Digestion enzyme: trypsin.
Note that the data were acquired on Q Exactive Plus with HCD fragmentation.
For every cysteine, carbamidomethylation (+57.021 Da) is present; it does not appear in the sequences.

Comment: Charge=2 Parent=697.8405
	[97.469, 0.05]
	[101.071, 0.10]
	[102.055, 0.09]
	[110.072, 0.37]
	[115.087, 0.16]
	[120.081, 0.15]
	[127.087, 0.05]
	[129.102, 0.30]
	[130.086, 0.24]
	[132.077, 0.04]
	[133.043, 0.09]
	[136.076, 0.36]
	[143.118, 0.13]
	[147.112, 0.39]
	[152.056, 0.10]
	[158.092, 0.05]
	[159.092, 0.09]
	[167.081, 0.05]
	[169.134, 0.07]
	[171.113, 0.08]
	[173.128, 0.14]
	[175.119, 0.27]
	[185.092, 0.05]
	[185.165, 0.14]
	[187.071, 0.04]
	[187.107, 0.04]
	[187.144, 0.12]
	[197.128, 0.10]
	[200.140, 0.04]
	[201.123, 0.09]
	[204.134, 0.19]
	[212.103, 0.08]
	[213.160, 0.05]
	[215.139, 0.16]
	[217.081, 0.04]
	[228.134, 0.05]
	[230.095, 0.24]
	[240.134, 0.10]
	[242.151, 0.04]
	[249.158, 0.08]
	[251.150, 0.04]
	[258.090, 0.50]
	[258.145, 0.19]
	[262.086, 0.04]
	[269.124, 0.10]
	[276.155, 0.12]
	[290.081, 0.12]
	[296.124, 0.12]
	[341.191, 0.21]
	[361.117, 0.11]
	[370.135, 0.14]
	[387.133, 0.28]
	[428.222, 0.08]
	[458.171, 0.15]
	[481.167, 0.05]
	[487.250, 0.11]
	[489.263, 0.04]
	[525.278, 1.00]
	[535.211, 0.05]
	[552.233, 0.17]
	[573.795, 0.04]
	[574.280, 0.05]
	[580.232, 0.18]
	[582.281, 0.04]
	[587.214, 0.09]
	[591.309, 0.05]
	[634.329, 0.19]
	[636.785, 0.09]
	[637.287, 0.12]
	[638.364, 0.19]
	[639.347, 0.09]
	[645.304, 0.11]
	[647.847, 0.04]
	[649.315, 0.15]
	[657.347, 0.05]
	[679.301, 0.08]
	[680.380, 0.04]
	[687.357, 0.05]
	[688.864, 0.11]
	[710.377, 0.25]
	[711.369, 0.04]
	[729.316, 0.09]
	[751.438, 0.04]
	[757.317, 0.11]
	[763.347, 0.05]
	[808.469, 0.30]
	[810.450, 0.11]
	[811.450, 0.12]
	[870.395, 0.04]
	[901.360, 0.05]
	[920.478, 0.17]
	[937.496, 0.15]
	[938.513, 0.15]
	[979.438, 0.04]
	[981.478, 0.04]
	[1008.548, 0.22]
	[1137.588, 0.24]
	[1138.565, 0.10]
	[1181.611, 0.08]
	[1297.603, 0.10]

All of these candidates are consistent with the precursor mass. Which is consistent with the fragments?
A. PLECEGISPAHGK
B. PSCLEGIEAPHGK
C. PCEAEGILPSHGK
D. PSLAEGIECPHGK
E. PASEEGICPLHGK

Option C.

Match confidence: 0.99
Peak annotations:
y5: 525.28
b2: 258.09
y1: 147.11
Imm-H: 110.07
y1-H2O: 129.10
y8: 808.47
b3: 387.13
y11: 1137.59
y1-NH3: 130.09
a2: 230.10
y10: 1008.55
y3: 341.19
y2: 204.13
y6: 638.36
y9-NH3: 920.48
b4: 458.17
y12++: 649.32
y9: 937.50
int(GI-CO): 143.12
int(CE): 290.08
int(CEA): 361.12
b7: 757.32
y12: 1297.60
Imm-E: 102.06
Imm-C(cam): 133.04
b5: 587.21
y4: 428.22
int(GI): 171.11
int(PS-H2O): 167.08
int(PS): 185.09
int(EG): 187.07
y2-NH3: 187.11
b8: 870.40
y7: 751.44
int(CE-CO): 262.09